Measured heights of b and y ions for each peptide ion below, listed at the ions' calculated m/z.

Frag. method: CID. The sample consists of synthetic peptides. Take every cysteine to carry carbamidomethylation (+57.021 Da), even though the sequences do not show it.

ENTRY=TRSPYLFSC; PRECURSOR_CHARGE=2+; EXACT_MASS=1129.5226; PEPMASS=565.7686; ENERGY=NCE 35
#M/Z	relative abundance	annotation
179.0485	20	y1
258.1561	5	b2
266.0805	70	y2
345.1881	5	b3
413.1489	42	y3
433.2320	3	b7^2
442.2408	1	b4
476.7480	9	b8^2
526.2330	17	y4
605.3042	19	b5
718.3882	59	b6
786.3491	6	y6
865.4567	100	b7
873.3811	11	y7
952.4887	38	b8

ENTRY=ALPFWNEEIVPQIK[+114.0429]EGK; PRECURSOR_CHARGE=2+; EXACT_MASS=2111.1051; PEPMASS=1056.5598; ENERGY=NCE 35
#M/Z	relative abundance	annotation
575.3148	7	y4
615.3289	2	b5
688.3988	3	y5
729.3719	1	b6
816.4574	1	y6
842.4387	4	y13^2
858.4145	1	b7
913.5101	100	y7
915.9729	9	y14^2
964.4993	59	y15^2
987.4570	7	b8
1012.5786	27	y8
1021.0413	1	y16^2
1100.5411	7	b9
1125.6626	8	y9
1199.6095	22	b10
1254.7052	8	y10
1383.7478	5	y11
1497.7908	8	y12
1537.8049	3	b13
1683.8701	2	y13
1779.9429	1	b14
1908.9855	1	b15

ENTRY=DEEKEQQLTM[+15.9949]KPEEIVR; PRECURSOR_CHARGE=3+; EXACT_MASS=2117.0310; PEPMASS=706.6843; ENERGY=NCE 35
#M/Z	relative abundance	annotation
245.0768	7	b2
371.7083	7	y6^2
374.1194	7	b3
387.2714	11	y3
435.7558	11	y7^2
502.2144	4	b4
509.2735	7	y8^2
516.3140	11	y4
551.2566	22	b9^2
559.7974	30	y9^2
616.3394	19	y10^2
624.7743	4	b10^2
631.2570	15	b5
645.3566	11	y5
680.3687	78	y11^2
688.8218	48	b11^2
742.4094	100	y6
744.3979	26	y12^2
759.3156	7	b6
808.9193	37	y13^2
870.5043	11	y7
872.9667	11	y14^2
887.3741	11	b7
937.4880	22	y15^2
972.4670	7	b16^2
1000.4582	15	b8
1002.0093	7	y16^2
1017.5397	7	y8
1101.5059	7	b9
1118.5874	7	y9
1248.5413	4	b10

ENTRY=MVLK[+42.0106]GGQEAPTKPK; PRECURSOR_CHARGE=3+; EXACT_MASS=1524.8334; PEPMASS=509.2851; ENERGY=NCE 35
#M/Z	relative abundance	annotation
231.1162	9	b2
244.1656	2	y2
286.1673	3	b5^2
321.2027	3	y6^2
344.2002	3	b3
372.2605	2	y3
443.2286	7	b8^2
478.7471	3	b9^2
514.3058	2	b4
570.3610	18	y5
571.3272	4	b5
591.8275	16	y11^2
641.3981	3	y6
641.8448	1	b12^2
648.3695	100	y12^2
697.9037	21	y13^2
756.4073	1	b7
770.4407	2	y7
885.4499	4	b8
956.4870	1	b9

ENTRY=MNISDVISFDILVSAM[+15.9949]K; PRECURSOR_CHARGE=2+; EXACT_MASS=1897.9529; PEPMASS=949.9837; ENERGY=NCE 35
#M/Z	relative abundance	annotation
294.1482	3	y2
359.1747	3	b3
365.1853	5	y3
446.2068	5	b4
446.7440	4	y8^2
452.2173	32	y4
520.2783	5	y9^2
551.2858	14	y5
561.2337	8	b5
563.7943	3	y10^2
620.3363	1	y11^2
660.3021	18	b6
664.3698	20	y6
669.8705	4	y12^2
727.3840	5	y13^2
770.9000	6	y14^2
773.3862	21	b7
777.4539	14	y7
827.4420	6	y15^2
860.4182	15	b8
884.4635	7	y16^2
892.4808	33	y8
1007.4866	15	b9
1039.5492	25	y9
1122.5135	14	b10
1126.5813	100	y10
1235.5977	8	b11
1239.6653	76	y11
1338.7338	11	y12
1348.6818	10	b12
1447.7501	36	b13
1453.7607	10	y13
1534.7821	7	b14
1540.7927	15	y14
1605.8192	3	b15
1653.8768	3	y15
1752.8546	6	b16

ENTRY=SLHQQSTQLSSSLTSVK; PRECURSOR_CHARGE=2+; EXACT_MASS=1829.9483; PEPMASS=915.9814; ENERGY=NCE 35
#M/Z	relative abundance	annotation
333.2133	3	y3
338.1823	6	b3
434.2609	5	y4
466.2408	8	b4
547.3450	3	y5
594.2994	11	b5
634.3770	6	y6
681.3315	7	b6
699.3546	2	b13^2
721.4091	10	y7
747.3939	4	y14^2
782.3792	3	b7
793.3945	1	b15^2
808.4411	29	y8
815.9234	100	y15^2
842.9286	2	b16^2
872.4654	4	y16^2
921.5251	5	y9
1023.5218	16	b9
1049.5837	8	y10
1110.5538	6	b10
1150.6313	14	y11
1197.5858	2	b11
1237.6635	25	y12
1284.6179	1	b12
1365.7220	21	y13
1397.7019	3	b13
1493.7805	14	y14
1498.7496	3	b14
1585.7816	1	b15
1684.8501	1	b16

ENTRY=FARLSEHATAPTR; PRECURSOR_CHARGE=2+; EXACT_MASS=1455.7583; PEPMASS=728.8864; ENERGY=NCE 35
#M/Z	relative abundance	annotation
373.2194	21	y3
375.2139	24	b3
377.2037	5	y7^2
421.2194	9	b7^2
441.7250	2	y8^2
444.2565	16	y4
456.7379	3	b8^2
485.2411	2	y9^2
488.2980	2	b4
507.2618	9	b9^2
541.7831	22	y10^2
542.7803	13	b10^2
545.3042	30	y5
575.3300	8	b5
591.3067	5	b11^2
616.3413	38	y6
619.8336	13	y11^2
641.8306	6	b12^2
655.3522	3	y12^2
704.3726	83	b6
753.4002	100	y7
841.4315	10	b7
882.4428	25	y8
912.4686	11	b8
969.4749	43	y9
1013.5163	13	b9
1082.5588	53	y10
1084.5535	69	b10
1181.6062	1	b11
1238.6600	9	y11
1282.6538	12	b12

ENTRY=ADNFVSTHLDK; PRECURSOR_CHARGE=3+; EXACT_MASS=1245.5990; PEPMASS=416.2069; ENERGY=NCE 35
#M/Z	relative abundance	annotation
187.0713	11	b2
262.1397	4	y2
301.1143	3	b3
307.1689	2	y5^2
350.6848	18	y6^2
375.2238	5	y3
400.2191	21	y7^2
448.1827	4	b4
473.7533	23	y8^2
512.2827	3	y4
530.7747	100	y9^2
547.2511	1	b5
550.7540	1	b10^2
588.2882	26	y10^2
613.3304	1	y5
700.3624	6	y6
799.4308	5	y7